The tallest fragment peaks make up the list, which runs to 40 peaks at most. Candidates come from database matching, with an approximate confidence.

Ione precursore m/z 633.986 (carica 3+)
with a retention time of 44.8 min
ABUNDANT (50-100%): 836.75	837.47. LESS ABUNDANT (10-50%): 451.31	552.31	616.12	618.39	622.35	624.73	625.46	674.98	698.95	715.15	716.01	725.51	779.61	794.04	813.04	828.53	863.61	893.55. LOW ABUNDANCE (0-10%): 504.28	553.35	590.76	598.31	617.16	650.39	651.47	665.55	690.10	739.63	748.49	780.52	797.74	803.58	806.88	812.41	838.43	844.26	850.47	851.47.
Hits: {"LYQVSEEGSQNITYIR": 0.99}
Mods: none
Chemical formula: C83H130N22O29
Calculated mass: 1898.9374 Da
Matched intensity: 34%
Order taken from the database: L1-Y2, S5-E6, E7-Q10
Ion assignments: 451.31 is y(3), 504.28 is b(4), 552.31 is y(4), 553.35 is y(4) isotope, 590.76 is y(10)++, 618.39 is b(11)++, 665.55 is y(5), 674.98 is b(12)++, 698.95 is y(12)++, 725.51 is b(13)++, 748.49 is y(13)++, 779.61 is y(6), 780.52 is y(6) isotope, 806.88 is b(14)++, 812.41 is y(14)++, 863.61 is b(15)++

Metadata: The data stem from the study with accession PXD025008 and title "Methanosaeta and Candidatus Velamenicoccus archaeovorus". Conditions of this sample: run type: fraction series; organism: Methanosaeta and Candidatus Velamenicoccus archaeovorus (enrichment culture); material: cells; medium: methanogenic medium with limonene as carbon source; extract: 10 000 S pellet (10kS cells); fraction: gel slice 01. Protease: trypsin. Fragment spectra were generated by CID and measured on LTQ Orbitrap Velos. Fragments were measured at unit resolution, so match them within 0.5 m/z.